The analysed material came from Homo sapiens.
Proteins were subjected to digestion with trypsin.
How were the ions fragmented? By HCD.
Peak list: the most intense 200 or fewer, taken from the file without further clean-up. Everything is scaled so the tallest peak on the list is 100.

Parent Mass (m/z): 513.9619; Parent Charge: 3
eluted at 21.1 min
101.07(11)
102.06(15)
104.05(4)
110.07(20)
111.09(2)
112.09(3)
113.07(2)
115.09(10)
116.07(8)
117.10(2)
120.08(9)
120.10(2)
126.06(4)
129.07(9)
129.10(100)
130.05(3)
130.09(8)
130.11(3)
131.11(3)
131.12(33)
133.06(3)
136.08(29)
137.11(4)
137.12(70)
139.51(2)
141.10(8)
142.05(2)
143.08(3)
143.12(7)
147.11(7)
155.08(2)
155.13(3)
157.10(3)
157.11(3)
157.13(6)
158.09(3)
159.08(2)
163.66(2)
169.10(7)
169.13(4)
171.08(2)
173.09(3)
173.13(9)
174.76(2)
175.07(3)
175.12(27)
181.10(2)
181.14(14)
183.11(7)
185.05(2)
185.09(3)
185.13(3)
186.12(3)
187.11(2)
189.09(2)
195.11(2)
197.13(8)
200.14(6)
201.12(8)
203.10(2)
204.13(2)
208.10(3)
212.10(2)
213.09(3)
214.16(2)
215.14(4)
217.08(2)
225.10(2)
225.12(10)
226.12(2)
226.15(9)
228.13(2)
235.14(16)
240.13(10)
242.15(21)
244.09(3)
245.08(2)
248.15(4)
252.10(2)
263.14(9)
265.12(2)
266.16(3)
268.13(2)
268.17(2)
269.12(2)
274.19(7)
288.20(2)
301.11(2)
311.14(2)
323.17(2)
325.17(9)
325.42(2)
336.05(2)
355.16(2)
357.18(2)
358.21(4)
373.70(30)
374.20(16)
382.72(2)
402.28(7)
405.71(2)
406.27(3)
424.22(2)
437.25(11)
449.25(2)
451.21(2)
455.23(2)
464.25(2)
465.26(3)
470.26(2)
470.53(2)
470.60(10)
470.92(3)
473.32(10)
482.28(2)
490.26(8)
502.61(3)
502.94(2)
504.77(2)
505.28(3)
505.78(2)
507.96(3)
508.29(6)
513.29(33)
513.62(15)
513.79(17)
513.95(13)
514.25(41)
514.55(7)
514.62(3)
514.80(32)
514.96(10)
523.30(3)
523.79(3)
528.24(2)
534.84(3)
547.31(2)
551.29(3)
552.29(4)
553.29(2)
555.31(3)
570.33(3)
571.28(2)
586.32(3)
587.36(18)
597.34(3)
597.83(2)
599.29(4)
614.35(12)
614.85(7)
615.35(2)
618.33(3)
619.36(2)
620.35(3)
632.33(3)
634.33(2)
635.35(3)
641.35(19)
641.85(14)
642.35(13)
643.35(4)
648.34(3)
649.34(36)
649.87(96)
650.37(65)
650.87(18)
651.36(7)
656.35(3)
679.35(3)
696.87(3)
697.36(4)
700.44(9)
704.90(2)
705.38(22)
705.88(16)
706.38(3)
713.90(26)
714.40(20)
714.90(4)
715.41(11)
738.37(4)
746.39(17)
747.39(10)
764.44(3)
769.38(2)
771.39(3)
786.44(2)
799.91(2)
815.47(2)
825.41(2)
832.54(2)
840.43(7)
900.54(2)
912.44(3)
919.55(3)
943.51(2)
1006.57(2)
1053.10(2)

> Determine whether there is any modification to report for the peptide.
None to report.

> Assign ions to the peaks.
- y1+, 175.12
- y2+, 274.19
- y3+, 402.28
- y4+, 473.32
- y5+, 587.36
- y6+, 700.44
- y10++, 614.35
- y11++, 649.87
- y12++, 713.90
- b2+, 242.15
- b5+, 597.34
- b7+, 840.43
- y1-H2O+, 157.11
- y1-NH3+, 158.09
- y5-NH3+, 570.33
- y11-NH3++, 641.35
- y12-H2O++, 704.90
- y12-NH3++, 705.38
- b2-NH3+, 225.12
- b4-NH3+, 424.22
- a2+, 214.16
- precursor-H2O+++, 507.96
- precursor-NH3+++, 508.29
- int(NEL), 357.18
- immonium Q, 101.07
- immonium E, 102.06
- immonium R-NH3, 112.09
- y10++ M+1, 614.85
- y10++ M+2, 615.35
- y11-NH3++ M+1, 641.85
- y11++ M+1, 650.37
- y11++ M+2, 650.87
- y12-NH3++ M+1, 705.88
- y12-NH3++ M+2, 706.38
- y12++ M+1, 714.40
- y12++ M+2, 714.90

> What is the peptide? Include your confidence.
LQAQRNELNAKVR 0.99